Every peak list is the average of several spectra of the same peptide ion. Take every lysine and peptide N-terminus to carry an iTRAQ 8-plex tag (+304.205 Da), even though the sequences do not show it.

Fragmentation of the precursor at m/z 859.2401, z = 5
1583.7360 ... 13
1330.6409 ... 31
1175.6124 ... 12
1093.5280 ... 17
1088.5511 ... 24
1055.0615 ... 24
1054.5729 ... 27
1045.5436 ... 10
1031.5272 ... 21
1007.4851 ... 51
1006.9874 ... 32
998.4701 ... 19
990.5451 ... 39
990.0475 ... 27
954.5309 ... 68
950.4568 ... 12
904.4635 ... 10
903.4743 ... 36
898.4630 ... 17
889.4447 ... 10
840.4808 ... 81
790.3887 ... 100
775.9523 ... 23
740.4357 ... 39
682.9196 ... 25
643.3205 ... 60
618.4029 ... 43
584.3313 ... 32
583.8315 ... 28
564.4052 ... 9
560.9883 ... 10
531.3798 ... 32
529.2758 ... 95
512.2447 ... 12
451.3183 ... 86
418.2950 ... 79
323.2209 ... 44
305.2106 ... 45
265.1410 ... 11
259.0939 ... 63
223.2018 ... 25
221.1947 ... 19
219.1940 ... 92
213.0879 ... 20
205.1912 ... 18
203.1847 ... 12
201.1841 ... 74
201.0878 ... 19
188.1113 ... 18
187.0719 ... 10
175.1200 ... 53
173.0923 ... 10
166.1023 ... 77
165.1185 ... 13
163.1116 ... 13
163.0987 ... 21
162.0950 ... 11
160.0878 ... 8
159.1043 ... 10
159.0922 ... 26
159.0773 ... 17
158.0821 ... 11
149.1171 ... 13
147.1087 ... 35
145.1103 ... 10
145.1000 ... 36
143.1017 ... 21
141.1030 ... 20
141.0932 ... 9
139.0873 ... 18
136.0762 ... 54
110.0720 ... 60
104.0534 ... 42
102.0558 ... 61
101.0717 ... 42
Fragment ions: 175.1200 y(1) +R, 529.2758 y(4) +PQE, 265.1410 y(4)^2+, 643.3205 y(5) +N, 790.3887 y(6) +F, 903.4743 y(7) +I, 1031.5272 y(8) +Q, 1330.6409 y(11) +GNQ, 1006.9874 y(17)^2+, 418.2950 b(1) +L, 531.3798 b(2) +L, 618.4029 b(3) +S, 682.9196 b(7)^2+, 740.4357 b(8)^2+ +D, 775.9523 b(9)^2+ +A, 840.4808 b(10)^2+ +E, 954.5309 b(12)^2+ +LD, 990.0475 b(13)^2+ +A, 1054.5729 b(14)^2+ +E, 512.2447 y(4)-NH3, 889.4447 y(15)-NH3^2+, 998.4701 y(17)-NH3^2+, 1045.5436 b(14)-H2O^2+, 1175.6124 b(17)-NH3^2+, 145.1000 internal TA-CO, 159.0773 internal AS, 173.0923 internal TA, 187.0719 internal DA, 201.0878 internal AE, 101.0717 immonium Q, 102.0558 immonium E, 104.0534 immonium M, 110.0720 immonium H, 305.2106 intact tag, 904.4635 y(7) isotope, 990.5451 b(13)^2+ isotope, 1007.4851 y(17)^2+ isotope, 1055.0615 b(14)^2+ isotope
Proposed peptide: LLSGQKEDAELDAETASMLVDHGNQQIFNPQER [near certain, 99%]
Elemental formula: C169[13C]14H295N51[15N]2O63S
Calculated monoisotopic mass: 4291.1640 Da
Matched intensity: 58%
Bonds covered: 18 of 32
Order not shown by the fragments: G4-E7, L11-D12, T15-A16, S17-H22, G23-Q25, P30-E32

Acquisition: The origin of the sample is Escherichia coli. Fragmentation type: HCD.